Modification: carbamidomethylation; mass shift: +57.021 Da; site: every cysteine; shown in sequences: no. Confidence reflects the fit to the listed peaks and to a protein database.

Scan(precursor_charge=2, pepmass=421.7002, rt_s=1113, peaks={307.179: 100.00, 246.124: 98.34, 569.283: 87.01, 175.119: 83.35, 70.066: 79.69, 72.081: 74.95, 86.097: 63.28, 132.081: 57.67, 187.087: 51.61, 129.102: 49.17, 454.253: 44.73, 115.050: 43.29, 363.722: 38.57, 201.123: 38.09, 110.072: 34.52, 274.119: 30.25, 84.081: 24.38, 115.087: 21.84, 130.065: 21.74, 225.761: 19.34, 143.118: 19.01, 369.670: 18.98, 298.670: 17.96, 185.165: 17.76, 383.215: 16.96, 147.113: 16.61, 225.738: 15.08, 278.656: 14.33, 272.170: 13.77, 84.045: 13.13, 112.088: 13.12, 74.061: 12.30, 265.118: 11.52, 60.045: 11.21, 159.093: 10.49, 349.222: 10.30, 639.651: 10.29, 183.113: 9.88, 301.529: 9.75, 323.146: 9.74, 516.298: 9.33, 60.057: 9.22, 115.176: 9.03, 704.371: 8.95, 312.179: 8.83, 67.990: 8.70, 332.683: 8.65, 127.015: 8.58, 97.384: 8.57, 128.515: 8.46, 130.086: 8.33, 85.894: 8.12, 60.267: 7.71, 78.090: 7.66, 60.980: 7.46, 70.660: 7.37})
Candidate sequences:
- SWDAAHR: 0.99
Mass error: +3.3 ppm | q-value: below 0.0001 | Observed mass: 841.386 Da
Assigned peaks: {"y1": 175.119, "y2": 312.179, "y3": 383.215, "y4": 454.253, "y5": 569.283, "b2": 274.119, "y6-NH3^2": 369.670, "a1": 60.045, "a2": 246.124, "immonium H": 110.072, "immonium R-NH3": 112.088, "immonium W": 159.093}

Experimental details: Sampled organism(s): Streptomyces peucetius subsp. caesius. Proteins were proteolysed with trypsin. Instrument = Q Exactive HF; fragmentation = HCD.